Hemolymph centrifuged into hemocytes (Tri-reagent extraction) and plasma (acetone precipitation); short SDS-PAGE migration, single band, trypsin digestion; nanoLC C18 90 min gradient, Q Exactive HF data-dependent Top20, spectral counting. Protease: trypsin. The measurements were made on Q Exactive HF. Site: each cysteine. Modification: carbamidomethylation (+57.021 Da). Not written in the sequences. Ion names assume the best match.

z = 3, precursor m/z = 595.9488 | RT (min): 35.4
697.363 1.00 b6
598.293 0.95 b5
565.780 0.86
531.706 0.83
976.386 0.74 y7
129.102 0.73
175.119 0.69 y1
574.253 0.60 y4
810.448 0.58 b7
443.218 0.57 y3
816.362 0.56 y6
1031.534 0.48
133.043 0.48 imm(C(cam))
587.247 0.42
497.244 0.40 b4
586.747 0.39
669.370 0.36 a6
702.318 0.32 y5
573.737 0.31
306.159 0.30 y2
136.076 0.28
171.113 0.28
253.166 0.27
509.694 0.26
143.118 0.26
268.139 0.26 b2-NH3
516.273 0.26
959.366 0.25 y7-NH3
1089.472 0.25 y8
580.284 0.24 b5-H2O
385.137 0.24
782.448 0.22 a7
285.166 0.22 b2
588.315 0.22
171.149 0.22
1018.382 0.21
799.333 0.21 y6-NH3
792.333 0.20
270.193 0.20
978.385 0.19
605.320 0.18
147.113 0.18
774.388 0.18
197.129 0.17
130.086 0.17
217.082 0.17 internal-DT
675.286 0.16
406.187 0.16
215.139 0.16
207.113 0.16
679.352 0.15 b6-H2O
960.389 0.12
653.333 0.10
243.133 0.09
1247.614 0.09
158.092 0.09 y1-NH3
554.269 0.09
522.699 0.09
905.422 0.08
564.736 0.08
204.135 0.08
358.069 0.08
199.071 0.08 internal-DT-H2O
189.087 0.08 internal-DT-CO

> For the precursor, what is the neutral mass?
The value is 1784.825 Da, the product of (m/z − 1.00728) and 3.

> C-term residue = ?
Arginine, symbol R.

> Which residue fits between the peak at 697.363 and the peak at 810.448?
Gap 113.085: leucine or isoleucine (L/I), residue mass 113.084.

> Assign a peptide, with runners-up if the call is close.
#1 QRPDTVLCNQMHMR [confident, 99%]